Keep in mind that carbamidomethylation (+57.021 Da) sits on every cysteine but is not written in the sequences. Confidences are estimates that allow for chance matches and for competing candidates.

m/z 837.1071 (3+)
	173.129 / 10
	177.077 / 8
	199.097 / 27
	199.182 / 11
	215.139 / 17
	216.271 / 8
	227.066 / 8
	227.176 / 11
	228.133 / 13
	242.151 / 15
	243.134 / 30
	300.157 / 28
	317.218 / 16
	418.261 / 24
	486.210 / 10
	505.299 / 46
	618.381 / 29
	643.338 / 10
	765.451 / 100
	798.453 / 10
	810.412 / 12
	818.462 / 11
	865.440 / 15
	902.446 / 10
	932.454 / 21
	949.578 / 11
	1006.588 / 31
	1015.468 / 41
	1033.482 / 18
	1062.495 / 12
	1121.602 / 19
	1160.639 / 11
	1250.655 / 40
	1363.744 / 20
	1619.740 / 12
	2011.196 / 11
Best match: GIEFGAEDITILEDGLAFLSTGLK, very strong, 99%
Precursor mass error: -0.2 ppm | Explained intensity: 74% | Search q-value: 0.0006 | Protein: Paraoxonase (pon3.1, E7FFZ8) | Position in protein: 48-71 | Organism: Danio rerio | Precursor neutral mass: 2508.299 Da | Residues whose order the peaks leave open: G1-E3, F4-I9, L16-A17, G22-K24
Ions assigned: 317.218 -> y3; 418.261 -> y4; 505.299 -> y5; 618.381 -> y6; 765.451 -> y7; 949.578 -> y9; 1006.588 -> y10; 1121.602 -> y11; 1250.655 -> y12; 1363.744 -> y13; 300.157 -> b3; 932.454 -> b9; 1033.482 -> b10; 818.462 -> y8-H2O; 1015.468 -> b10-H2O; 199.182 -> IL-CO internal; 215.139 -> IT internal; 227.176 -> IL internal; 242.151 -> GLA internal; 243.134 -> IE internal

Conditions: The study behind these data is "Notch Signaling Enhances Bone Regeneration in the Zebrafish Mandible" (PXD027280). Organism of origin: Danio rerio. Sample details: material: regenerating mandible tissue. The digest was prepared with trypsin. What were the spectra measured on? Q Exactive HF. Fragment peaks have been charge-reduced to 1+ wherever their charge could be determined.